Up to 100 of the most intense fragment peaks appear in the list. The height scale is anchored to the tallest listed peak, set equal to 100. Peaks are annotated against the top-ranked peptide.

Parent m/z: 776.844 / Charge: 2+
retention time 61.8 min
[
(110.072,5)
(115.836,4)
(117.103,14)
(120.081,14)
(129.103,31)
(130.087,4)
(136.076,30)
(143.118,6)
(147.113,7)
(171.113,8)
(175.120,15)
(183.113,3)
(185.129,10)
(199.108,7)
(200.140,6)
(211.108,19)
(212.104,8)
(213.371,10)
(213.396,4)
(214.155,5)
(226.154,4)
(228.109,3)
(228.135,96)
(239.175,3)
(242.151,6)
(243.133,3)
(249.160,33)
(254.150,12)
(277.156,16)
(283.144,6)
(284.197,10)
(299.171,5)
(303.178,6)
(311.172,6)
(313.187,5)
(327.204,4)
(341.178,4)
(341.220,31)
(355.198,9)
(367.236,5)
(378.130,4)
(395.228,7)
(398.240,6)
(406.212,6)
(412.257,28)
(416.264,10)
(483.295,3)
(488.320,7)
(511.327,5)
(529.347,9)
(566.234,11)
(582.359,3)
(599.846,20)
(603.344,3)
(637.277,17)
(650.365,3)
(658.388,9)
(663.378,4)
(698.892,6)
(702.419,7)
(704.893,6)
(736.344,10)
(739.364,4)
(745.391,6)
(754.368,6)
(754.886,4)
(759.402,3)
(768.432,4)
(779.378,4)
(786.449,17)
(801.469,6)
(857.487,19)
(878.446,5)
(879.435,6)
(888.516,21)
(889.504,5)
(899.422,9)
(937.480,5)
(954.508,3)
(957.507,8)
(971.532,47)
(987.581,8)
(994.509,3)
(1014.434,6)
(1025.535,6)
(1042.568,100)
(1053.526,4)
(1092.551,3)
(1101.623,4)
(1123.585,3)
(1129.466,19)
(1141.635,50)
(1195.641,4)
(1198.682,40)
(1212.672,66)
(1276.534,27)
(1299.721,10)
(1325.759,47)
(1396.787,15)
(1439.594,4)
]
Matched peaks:
m/z 147.113: y1
m/z 406.212: y3
m/z 566.234: y4
m/z 637.277: y5
m/z 736.344: y6
m/z 899.422: y7
m/z 1014.434: y8
m/z 1129.466: y9
m/z 1276.534: y10
m/z 1439.594: y11
m/z 277.156: b2
m/z 129.103: y1-H2O
m/z 130.087: y1-NH3
m/z 249.160: a2
m/z 120.081: imm(F)
m/z 136.076: imm(Y)
Best hit: IYFDDYVAC[+57.0215]C[+57.0215]VK [almost certain]
Mods: carbamidomethylation on C9 and carbamidomethylation on C10
Molecular formula: C70H101N15O21S2
Calculated mass: 1551.6738 Da
Cleavages seen: 10 of 11
Protein: Uncharacterized protein LOC449543 (gca, Q63ZW0)
Protein positions: 161-172
Species: Danio rerio
Order taken from the database: C10-V11

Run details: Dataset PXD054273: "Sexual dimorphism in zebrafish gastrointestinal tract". Origin (species): Danio rerio. The sample: material: gastrointestinal tract. Protease for the digest: trypsin. Spectra were recorded on Q Exactive HF using HCD fragmentation.